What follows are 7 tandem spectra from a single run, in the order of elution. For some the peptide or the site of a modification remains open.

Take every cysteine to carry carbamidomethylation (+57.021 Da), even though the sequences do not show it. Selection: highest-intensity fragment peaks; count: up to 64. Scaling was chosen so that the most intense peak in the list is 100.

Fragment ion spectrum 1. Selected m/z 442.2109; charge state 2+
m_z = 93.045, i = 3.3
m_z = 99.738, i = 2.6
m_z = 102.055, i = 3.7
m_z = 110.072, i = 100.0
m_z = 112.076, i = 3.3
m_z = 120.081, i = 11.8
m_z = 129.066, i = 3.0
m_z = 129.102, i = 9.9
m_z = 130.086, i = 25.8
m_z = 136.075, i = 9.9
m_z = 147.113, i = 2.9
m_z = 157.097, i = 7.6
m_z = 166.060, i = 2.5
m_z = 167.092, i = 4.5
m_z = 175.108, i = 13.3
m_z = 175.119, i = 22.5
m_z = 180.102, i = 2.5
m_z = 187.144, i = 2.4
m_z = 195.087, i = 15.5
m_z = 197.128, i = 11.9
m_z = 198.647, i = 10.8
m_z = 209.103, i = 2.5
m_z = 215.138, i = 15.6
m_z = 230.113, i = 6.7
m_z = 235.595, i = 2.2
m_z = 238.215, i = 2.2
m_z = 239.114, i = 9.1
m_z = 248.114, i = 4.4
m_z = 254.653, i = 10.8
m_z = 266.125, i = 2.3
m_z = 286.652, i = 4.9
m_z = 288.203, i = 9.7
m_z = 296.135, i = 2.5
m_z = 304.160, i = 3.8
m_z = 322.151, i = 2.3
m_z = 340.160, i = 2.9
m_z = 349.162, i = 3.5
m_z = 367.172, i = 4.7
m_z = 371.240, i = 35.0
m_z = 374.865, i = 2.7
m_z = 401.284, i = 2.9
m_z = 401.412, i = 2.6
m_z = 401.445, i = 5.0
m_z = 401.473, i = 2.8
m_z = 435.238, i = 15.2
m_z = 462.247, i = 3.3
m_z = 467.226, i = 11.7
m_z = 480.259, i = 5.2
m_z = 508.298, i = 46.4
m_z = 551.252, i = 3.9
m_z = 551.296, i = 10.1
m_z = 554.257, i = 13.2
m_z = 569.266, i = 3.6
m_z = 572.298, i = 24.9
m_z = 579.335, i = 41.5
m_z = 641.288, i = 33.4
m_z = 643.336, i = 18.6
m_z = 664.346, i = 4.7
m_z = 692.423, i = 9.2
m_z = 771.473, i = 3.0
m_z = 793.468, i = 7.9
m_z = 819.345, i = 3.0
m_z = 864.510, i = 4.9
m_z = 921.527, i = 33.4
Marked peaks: a1 = 102.055, imm. Y = 136.075, y1 = 175.119, a2 = 215.138, y2 = 304.160, y3 = 467.226, y4 = 554.257, y5 = 641.288
ID: ELSSYER, 85%
PTMs: none
Calculated mass: 882.4083 Da
Intensity explained: 16%
Order not shown by the fragments: E1-L2
Likely co-fragmented peptide: TTHGATLAHM(+15.99)IR/3 at m/z 442.23, with y2 = 288.203, b3 = 340.160, y3 = 435.238, b6 = 569.266, y4 = 572.298, y5 = 643.336

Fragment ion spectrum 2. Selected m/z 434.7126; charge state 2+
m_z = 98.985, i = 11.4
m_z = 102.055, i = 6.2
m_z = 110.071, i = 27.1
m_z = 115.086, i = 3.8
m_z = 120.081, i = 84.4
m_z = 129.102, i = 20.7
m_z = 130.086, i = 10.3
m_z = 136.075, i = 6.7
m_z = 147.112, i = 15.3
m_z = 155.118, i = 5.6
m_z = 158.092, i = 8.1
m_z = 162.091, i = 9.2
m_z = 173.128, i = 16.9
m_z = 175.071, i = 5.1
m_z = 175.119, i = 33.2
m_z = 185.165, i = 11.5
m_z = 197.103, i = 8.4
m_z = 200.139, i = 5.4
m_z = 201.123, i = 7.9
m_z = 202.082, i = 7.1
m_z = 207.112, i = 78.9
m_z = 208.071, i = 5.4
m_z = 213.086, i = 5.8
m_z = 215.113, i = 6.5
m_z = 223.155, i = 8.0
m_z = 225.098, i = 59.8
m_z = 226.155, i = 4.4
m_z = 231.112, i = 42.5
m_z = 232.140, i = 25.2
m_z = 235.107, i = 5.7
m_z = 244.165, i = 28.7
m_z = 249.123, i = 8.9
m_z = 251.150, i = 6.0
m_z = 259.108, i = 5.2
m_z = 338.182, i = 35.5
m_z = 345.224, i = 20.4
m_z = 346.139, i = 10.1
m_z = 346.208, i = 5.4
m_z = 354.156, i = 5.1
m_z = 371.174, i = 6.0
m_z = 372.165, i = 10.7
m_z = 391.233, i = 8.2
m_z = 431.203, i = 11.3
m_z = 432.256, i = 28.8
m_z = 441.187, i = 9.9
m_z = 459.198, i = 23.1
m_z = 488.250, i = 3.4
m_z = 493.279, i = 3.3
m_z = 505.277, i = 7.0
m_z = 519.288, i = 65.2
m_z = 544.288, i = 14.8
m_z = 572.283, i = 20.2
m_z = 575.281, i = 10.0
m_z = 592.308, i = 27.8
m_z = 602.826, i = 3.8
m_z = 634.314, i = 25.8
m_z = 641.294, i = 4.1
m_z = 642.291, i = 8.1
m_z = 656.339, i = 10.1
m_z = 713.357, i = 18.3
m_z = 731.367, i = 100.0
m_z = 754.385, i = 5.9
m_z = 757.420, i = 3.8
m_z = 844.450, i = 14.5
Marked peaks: a1 = 102.055, imm. F = 120.081, y1-H2O = 129.102, y1-NH3 = 130.086, y1 = 147.112, y2-H2O = 226.155, y2 = 244.165, a2 = 249.123, b2-H2O = 259.108, b3-H2O = 346.139, y3 = 391.233, y4-NH3 = 488.250, y4 = 505.277, y5-NH3 = 575.281, y5 = 592.308
ID: EFSNFPK, 95%
PTMs: none
Calculated mass: 867.4127 Da
Intensity explained: 22%
Order not shown by the fragments: E1-F2
Likely co-fragmented peptide: SFSHIPDSSIGR/3 at m/z 434.89, with y1 = 175.119, y2 = 232.140, b2 = 235.107, y3 = 345.224, y4 = 432.256, b4 = 459.198, y5 = 519.288, b5 = 572.283, y6 = 634.314, y7 = 731.367, y8 = 844.450

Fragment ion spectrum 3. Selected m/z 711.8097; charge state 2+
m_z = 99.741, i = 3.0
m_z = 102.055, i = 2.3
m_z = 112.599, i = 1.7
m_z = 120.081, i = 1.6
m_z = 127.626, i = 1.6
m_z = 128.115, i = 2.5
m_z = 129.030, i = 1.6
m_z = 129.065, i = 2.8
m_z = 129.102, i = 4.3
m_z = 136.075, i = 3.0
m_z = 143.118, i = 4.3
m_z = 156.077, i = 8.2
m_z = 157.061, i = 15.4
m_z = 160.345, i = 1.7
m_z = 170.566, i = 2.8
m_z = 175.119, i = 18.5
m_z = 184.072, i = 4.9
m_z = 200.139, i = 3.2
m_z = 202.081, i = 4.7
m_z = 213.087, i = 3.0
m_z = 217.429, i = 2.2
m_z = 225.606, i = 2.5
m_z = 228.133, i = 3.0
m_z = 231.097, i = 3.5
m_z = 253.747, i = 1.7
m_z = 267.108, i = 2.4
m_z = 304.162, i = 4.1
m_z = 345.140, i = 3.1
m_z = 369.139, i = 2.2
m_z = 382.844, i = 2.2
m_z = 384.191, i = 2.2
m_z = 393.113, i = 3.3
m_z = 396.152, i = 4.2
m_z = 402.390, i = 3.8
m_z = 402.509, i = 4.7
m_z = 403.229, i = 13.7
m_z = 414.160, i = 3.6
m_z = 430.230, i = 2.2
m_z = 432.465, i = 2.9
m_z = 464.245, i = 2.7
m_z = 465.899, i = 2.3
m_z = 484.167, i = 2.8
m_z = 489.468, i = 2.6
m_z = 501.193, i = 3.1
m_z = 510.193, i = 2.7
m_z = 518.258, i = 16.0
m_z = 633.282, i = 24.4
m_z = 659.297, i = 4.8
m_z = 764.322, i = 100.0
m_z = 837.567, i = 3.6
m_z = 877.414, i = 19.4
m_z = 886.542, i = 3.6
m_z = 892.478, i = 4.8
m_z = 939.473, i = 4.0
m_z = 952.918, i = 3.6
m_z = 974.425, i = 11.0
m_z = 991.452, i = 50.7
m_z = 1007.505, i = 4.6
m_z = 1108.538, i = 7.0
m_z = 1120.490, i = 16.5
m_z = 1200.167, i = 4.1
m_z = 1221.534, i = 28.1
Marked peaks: -
ID: unidentified

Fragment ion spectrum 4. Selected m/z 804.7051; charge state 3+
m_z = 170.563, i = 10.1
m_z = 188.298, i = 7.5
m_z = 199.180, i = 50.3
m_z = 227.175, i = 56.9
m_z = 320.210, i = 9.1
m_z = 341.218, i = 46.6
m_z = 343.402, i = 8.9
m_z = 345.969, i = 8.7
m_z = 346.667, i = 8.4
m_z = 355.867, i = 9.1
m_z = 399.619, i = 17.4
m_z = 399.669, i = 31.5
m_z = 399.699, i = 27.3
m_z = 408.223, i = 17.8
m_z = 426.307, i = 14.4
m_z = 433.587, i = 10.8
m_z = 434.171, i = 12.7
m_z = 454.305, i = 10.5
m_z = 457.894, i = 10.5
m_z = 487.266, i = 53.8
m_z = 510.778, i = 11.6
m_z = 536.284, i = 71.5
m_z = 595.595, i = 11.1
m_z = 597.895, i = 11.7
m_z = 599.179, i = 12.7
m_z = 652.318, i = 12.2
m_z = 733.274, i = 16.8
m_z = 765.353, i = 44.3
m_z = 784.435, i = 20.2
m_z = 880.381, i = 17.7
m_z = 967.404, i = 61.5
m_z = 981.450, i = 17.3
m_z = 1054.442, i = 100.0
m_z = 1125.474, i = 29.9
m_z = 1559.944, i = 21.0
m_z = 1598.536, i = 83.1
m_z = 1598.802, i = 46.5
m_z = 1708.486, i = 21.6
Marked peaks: -
ID: unknown
Some peaks fit a peptide that may have been co-isolated: IINLQNDCTLTASSDNDGANFK/3 at m/z 804.38, with b2 = 227.175, b3 = 341.218, y3 = 408.223, b4 = 454.305, y5 = 536.284, y7 = 765.353, y8 = 880.381, y10 = 1054.442, y11 = 1125.474

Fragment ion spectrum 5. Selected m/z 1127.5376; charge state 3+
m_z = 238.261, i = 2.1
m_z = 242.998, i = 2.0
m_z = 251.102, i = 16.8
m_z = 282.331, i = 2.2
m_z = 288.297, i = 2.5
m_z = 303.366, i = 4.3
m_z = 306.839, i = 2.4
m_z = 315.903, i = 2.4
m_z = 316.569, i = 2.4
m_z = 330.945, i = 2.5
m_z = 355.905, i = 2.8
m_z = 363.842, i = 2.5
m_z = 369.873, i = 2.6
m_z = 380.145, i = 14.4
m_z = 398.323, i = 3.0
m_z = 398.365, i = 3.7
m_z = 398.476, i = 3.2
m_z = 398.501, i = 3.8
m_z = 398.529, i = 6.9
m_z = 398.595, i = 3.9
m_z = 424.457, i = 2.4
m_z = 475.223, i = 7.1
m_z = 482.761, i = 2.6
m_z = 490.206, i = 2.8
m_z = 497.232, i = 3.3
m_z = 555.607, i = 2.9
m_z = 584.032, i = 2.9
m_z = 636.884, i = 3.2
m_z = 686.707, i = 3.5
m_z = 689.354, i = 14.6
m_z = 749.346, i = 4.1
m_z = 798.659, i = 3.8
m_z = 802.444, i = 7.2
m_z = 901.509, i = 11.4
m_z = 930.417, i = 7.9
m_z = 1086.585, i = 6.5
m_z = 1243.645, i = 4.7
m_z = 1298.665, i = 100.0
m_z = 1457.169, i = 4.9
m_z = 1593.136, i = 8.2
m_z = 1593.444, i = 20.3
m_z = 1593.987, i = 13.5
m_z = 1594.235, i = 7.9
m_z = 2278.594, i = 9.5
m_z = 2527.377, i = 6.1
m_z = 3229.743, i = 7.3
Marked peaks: -
ID: no reliable match

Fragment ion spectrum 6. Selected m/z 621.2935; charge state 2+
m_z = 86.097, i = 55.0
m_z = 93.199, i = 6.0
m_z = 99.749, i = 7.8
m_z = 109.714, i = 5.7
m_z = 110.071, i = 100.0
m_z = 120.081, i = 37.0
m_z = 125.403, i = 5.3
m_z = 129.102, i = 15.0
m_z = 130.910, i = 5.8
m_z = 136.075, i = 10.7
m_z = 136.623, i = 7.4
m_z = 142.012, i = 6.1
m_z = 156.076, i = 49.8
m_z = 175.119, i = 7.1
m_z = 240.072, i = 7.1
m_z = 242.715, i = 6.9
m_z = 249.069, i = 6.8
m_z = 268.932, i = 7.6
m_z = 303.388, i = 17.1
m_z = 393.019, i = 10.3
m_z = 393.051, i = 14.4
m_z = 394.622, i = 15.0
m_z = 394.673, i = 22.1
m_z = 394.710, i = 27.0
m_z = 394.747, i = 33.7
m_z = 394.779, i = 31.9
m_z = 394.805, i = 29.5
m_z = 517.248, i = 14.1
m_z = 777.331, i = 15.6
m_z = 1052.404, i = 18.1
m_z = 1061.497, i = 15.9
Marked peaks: -
ID: no confident match

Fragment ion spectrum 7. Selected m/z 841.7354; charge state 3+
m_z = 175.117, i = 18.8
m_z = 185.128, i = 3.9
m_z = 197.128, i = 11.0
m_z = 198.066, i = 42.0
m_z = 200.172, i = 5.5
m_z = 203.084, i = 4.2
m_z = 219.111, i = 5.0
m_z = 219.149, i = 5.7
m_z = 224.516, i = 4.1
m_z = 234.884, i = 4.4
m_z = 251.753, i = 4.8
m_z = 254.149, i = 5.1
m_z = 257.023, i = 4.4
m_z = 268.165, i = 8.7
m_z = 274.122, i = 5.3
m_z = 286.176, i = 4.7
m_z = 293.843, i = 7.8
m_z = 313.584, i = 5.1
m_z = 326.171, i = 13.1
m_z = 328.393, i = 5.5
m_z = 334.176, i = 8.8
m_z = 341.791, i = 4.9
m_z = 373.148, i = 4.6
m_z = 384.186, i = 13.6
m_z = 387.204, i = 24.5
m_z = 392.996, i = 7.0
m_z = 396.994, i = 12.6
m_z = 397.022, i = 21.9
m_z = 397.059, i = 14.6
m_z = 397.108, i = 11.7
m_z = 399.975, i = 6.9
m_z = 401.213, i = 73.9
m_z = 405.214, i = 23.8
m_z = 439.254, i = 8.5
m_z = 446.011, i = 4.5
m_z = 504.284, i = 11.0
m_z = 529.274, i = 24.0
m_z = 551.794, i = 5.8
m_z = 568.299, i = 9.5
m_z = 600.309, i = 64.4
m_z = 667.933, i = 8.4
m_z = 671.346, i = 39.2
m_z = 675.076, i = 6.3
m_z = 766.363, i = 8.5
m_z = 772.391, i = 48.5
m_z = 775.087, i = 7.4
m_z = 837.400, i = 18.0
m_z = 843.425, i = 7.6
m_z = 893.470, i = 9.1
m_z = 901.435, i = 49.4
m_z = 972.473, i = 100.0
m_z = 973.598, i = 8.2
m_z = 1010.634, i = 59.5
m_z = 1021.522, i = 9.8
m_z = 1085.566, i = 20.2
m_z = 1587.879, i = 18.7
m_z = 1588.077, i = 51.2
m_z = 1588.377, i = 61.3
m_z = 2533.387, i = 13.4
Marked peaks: -
ID: no confident match

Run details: The specimen is from Schistosoma mansoni. Recorded for this sample: material: esophageal fragment of adult worm; time: adult, 45 days after mouse infection. Proteolysis: trypsin. The instrument used was Q Exactive HF.